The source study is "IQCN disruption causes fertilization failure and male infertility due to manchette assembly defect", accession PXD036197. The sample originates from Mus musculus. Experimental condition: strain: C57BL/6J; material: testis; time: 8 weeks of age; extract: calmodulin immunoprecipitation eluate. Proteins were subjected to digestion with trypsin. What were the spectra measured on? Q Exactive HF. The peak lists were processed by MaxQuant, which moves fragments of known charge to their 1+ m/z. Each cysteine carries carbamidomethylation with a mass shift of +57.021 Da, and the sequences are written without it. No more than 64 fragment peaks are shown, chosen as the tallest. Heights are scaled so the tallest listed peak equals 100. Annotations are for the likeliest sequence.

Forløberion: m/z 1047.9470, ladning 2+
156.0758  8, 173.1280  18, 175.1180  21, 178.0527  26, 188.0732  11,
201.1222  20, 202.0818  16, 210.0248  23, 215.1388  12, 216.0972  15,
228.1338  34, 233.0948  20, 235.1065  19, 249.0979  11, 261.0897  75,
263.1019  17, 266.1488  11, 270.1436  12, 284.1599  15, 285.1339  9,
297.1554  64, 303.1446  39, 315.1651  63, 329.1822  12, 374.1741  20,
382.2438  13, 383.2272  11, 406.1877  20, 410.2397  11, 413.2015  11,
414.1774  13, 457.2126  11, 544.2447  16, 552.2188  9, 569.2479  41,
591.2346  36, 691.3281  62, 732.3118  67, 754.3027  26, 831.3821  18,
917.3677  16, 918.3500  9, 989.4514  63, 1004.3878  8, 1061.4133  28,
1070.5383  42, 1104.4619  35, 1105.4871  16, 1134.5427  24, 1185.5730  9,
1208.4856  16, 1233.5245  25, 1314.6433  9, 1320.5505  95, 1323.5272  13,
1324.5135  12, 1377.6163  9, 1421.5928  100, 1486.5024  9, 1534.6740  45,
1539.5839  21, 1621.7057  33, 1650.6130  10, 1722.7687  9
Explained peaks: 228.1338 b2+; 285.1339 y2-H2O+; 297.1554 b3-H2O+; 303.1446 y2+; 315.1651 b3+; 329.1822 SLQ internal; 410.2397 b4-H2O+; 414.1774 y3-NH3+; 591.2346 y4+; 754.3027 y5+; 917.3677 y6+; 1004.3878 y7+; 1061.4133 y8+; 1208.4856 y9+; 1323.5272 y10+; 1539.5839 y12+; 1650.6130 y13-NH3+
Interpretation: INSLQSEDFGSYYCQHF, probability 99%
Modifications: only the fixed ones
Formula: C93H127N23O31S
Calculated monoisotopic mass: 2093.8789 Da
Backbone bonds with an ion: 11 of 16
Order taken from the database: I1-N2, L4-Q5, S6-E7, C14-Q15, H16-F17